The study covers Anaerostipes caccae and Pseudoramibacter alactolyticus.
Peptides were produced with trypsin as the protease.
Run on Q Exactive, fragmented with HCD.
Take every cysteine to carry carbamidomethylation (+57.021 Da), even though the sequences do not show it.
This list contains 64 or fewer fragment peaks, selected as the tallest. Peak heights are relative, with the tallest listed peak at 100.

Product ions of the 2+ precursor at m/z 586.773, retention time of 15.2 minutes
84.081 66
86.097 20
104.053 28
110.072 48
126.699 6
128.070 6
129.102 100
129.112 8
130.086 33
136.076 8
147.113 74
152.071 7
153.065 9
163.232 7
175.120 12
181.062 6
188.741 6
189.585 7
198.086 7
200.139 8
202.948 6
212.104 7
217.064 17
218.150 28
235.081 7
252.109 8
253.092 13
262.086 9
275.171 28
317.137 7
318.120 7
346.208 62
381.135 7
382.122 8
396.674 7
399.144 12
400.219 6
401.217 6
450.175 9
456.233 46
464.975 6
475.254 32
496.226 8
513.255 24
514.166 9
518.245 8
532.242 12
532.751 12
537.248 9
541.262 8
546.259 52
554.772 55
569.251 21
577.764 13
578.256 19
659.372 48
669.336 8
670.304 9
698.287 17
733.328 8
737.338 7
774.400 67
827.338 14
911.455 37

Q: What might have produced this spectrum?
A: M[Oxidation]NHDAIEAGAK
Posterior probability: 99%

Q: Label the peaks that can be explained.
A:
m/z 84.08: immonium K-NH3
m/z 86.10: immonium L/I
m/z 104.05: immonium M
m/z 110.07: immonium H
m/z 129.10: y1-H2O
m/z 130.09: y1-NH3
m/z 147.11: y1
m/z 198.09: b2-CH4SO
m/z 200.14: y2-H2O
m/z 218.15: y2
m/z 252.11: int NH
m/z 253.09: int HD
m/z 262.09: b2
m/z 275.17: y3
m/z 346.21: y4
m/z 381.14: b3-H2O
m/z 382.12: b3-NH3
m/z 399.14: b3
m/z 450.18: b4-CH4SO
m/z 456.23: y9²⁺
m/z 475.25: y5
m/z 513.26: y10²⁺
m/z 514.17: b4
m/z 554.77: precursor-CH4SO²⁺
m/z 577.76: precursor-H2O²⁺
m/z 578.26: precursor-NH3²⁺
m/z 659.37: y7
m/z 698.29: b6
m/z 774.40: y8
m/z 827.34: b7
m/z 911.46: y9

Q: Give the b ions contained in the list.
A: b2, b3, b4, b6 and b7.

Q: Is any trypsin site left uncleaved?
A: None.

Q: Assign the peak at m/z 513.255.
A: At m/z 513.255: y10²⁺, corresponding to the last 10 residues (NHDAIEAGAK), charge 2+.